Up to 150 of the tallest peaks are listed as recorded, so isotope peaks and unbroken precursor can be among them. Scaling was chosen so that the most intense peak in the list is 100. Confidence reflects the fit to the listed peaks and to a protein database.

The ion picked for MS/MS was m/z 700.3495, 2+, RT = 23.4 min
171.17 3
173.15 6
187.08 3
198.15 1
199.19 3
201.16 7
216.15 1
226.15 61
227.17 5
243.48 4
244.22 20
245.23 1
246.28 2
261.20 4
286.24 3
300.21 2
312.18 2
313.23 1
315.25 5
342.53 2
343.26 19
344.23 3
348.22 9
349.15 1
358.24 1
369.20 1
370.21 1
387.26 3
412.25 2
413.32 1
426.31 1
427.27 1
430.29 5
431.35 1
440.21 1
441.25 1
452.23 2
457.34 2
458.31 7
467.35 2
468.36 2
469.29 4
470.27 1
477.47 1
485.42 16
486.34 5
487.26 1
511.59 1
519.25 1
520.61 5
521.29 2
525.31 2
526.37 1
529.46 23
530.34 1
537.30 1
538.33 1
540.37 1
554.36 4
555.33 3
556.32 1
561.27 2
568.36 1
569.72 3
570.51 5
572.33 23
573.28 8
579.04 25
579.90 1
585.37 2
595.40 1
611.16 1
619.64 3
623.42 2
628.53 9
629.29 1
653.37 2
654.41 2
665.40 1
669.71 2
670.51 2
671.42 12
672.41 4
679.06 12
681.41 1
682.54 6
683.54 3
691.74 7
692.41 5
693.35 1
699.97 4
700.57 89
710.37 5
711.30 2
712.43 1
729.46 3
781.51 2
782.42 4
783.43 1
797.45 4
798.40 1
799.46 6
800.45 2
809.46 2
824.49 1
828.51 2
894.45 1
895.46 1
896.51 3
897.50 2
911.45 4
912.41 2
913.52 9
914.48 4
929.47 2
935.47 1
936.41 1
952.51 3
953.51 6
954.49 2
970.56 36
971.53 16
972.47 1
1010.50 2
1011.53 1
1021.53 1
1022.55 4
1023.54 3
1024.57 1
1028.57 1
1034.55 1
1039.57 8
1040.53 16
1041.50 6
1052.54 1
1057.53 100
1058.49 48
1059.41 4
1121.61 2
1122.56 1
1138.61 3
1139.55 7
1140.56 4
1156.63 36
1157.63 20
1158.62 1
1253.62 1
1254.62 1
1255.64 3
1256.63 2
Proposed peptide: (carb)-TVVSGNQVSHSNK 0.90
Intensity explained: 64%; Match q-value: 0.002; Residues whose order the peaks leave open: N12-K13
Explained peaks:
y2+: 261.20
y3+: 348.22
y4+: 485.42
y5+: 572.33
y6+: 671.42
y7+: 799.46
y8+: 913.52
y9+: 970.56
y10+: 1057.53
y10++: 529.46
y11+: 1156.63
y11++: 579.04
y12+: 1255.64
y12++: 628.53
b2+: 244.22
b3+: 343.26
b4+: 430.29
b7+: 729.46
y4-H2O+: 467.35
y4-NH3+: 468.36
y5-H2O+: 554.36
y7-H2O+: 781.51
y7-NH3+: 782.42
y8-NH3+: 896.51
y9-H2O+: 952.51
y9-NH3+: 953.51
y10-H2O+: 1039.57
y10-NH3+: 1040.53
y11-H2O+: 1138.61
b2-H2O+: 226.15
b5-H2O+: 469.29
a3+: 315.25
b4+ 13C: 431.35
b5-H2O+ 13C: 470.27
y4+ 13C: 486.34
y5+ 13C: 573.28
y6+ 13C: 672.41
y7-NH3+ 13C: 783.43
y8+ 13C: 914.48
y9-NH3+ 13C: 954.49
y9+ 13C: 971.53
y10-NH3+ 13C: 1041.50
y10+ 13C: 1058.49
y11+ 13C: 1157.63
y12+ 13C: 1256.63

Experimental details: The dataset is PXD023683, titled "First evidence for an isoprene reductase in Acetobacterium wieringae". Conditions of this sample: organism: enrichment culture (Acetobacterium wieringae and Comamonas sp.); material: cells; medium: H2/bicarbonate minimal medium; treatment: no isoprene; time: 10 days. Protease: trypsin. The fragmentation method was HCD, and the measurements were made on Orbitrap Fusion Lumos. MS2 resolution: low (0.5 m/z tolerance).